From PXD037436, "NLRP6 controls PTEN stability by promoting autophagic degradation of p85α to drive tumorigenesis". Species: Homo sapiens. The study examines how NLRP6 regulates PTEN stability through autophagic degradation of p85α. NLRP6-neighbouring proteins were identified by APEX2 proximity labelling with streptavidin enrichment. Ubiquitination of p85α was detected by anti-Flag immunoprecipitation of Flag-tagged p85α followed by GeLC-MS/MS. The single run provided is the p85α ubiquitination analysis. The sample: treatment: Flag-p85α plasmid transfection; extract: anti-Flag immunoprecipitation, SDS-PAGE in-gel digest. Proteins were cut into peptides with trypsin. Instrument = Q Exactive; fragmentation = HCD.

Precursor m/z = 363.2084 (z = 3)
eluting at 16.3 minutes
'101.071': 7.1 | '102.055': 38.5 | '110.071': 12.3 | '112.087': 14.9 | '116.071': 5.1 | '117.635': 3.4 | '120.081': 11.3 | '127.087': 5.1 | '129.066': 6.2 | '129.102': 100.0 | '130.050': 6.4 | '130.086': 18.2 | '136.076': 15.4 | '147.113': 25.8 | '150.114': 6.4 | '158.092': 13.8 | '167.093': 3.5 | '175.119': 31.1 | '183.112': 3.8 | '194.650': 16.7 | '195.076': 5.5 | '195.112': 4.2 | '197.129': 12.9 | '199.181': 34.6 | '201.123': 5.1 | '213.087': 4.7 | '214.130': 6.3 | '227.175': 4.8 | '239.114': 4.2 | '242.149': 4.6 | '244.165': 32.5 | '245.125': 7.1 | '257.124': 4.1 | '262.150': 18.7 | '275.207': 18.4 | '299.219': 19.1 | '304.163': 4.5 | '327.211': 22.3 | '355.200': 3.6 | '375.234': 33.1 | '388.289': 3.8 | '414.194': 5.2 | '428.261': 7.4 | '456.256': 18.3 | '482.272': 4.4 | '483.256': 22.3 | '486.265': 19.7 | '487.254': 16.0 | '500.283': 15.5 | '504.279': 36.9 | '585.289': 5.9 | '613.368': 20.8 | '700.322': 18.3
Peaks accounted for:
* 147.113 = y1 +K
* 275.207 = y2 +K
* 388.289 = y3 +L
* 194.650 = y3 2+
* 214.130 = b1 +(cam)-R
* 327.211 = b2 +L
* 456.256 = b3 +E
* 585.289 = b4 +E
* 700.322 = b5 +D
* 129.102 = y1-H2O
* 130.086 = y1-NH3
* 299.219 = a2
* 428.261 = a3
* 102.055 = immonium E
* 112.087 = immonium R-NH3
Match: (cam)-RLEEDLKK
ID confidence: fair
Neutral mass: 1086.603 Da